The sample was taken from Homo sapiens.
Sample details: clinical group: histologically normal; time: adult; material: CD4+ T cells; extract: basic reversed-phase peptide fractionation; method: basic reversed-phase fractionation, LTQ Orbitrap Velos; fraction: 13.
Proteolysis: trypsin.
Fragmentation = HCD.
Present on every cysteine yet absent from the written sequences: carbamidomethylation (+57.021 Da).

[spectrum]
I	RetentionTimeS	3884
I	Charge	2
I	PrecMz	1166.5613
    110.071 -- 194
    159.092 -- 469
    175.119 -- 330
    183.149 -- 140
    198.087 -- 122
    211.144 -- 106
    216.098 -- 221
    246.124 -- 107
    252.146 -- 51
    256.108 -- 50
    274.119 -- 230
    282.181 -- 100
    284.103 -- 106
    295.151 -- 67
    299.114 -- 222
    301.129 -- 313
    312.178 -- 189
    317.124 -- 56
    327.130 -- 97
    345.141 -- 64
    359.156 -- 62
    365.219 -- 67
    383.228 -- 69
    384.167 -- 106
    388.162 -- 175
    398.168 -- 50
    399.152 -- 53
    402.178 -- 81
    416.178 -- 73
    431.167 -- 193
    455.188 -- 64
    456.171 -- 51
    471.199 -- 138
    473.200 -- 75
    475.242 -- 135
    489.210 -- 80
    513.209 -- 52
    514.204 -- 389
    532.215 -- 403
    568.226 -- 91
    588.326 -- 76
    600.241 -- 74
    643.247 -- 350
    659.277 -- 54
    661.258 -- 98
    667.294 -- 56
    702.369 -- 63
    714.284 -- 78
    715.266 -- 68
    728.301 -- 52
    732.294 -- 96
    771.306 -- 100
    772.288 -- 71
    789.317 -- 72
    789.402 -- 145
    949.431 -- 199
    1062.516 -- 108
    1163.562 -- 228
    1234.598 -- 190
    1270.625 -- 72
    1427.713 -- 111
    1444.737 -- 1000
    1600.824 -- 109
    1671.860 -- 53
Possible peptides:
1. [Carbamyl]-SWNTEAGVPLATLCSNLYHR [99%]
Taxon: Homo sapiens | Precursor neutral mass: 2331.108 Da
Assignments: y12 at 1444.737; W immonium at 159.092; b4 at 532.215; b4-H2O at 514.204; b5-H2O at 643.247; y1 at 175.119; WN internal at 301.129; y9 at 1163.562; b2-H2O at 299.114; NT internal at 216.098; y7 at 949.431; H immonium at 110.071; b3 at 431.167; y10 at 1234.598; y2 at 312.178; y6 at 789.402; PL-CO internal at 183.149; y3 at 475.242; NT-H2O internal at 198.087; y12-NH3 at 1427.713; y14 at 1600.824; y8 at 1062.516; WNT-H2O internal at 384.167; PL internal at 211.144; PLA internal at 282.181; b7-H2O at 771.306; b5 at 661.258; NTE-H2O internal at 327.130; b6 at 732.294; WNT internal at 402.178; b6-H2O at 714.284; y4 at 588.326; NTEA internal at 416.178; b7 at 789.317; b7-NH3 at 772.288; PLAT internal at 383.228; b6-NH3 at 715.266; y2-NH3 at 295.151; NTE internal at 345.141; y5 at 702.369; TEAG internal at 359.156; b2 at 317.124; y15 at 1671.860